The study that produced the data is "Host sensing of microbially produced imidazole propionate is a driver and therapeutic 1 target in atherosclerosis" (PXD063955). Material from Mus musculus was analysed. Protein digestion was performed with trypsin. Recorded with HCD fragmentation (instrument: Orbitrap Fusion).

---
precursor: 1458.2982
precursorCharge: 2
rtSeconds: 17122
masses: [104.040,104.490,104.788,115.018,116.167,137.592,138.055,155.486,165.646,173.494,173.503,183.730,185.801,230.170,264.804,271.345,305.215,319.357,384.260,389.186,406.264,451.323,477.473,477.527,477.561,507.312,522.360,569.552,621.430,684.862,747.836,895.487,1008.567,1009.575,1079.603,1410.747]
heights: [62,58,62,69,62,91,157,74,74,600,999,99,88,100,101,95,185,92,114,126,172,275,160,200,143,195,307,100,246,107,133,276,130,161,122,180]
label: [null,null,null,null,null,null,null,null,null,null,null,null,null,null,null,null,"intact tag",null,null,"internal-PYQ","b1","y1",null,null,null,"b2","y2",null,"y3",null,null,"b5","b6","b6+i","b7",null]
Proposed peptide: [+304.2071]-TTPYQIAC[+57.0215]GISQGLADNTVVAK[+304.2071]
Confidence: 90%
Not ruled out: none in contention
Modifications: a TMTpro tag on the N-terminus, carbamidomethylation on C8 and a TMTpro tag on K22 | Calculated monoisotopic mass: 2914.5719 Da | Backbone bonds with an ion: 8 of 21 | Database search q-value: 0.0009 | Protein: Threonine--tRNA ligase 1, cytoplasmic (Tars1, Q9D0R2) | Taxon: Mus musculus | Precursor neutral mass: 2914.582 Da | Residues the ladder does not order: P3-Q5, C8-V19